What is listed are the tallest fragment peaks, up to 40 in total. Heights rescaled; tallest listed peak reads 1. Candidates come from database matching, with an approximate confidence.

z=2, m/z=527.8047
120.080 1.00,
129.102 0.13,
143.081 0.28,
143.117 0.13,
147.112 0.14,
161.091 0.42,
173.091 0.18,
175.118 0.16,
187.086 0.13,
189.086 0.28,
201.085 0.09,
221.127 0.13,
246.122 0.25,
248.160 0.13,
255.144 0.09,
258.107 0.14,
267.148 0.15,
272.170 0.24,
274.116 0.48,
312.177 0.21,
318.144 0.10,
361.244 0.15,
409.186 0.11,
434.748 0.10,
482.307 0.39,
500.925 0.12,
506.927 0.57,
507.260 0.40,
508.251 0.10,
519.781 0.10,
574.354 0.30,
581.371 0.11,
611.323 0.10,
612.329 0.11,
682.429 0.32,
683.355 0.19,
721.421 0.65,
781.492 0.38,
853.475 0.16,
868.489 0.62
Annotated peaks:
175.118 → y1 +R
272.170 → y2 +P
482.307 → y4 +PI
581.371 → y5 +V
682.429 → y6 +T
781.492 → y7 +V
274.116 → b2 +SW
255.144 → y2-NH3
246.122 → a2
Proposed sequence: SWVTVPIPR - 0.99
Modifications: none
Theoretical neutral mass: 1053.5971 Da
Mass error: -2.1 ppm
Observed mass: 1053.595 Da

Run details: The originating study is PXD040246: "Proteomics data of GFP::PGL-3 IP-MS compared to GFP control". This sample is of Caenorhabditis elegans origin. The sample: material: embryos; treatment: heat stress (26 °C); extract: GFP-Trap immunoprecipitation. Digestion enzyme: trypsin. Acquisition details: instrument Orbitrap Exploris 480, fragmentation HCD.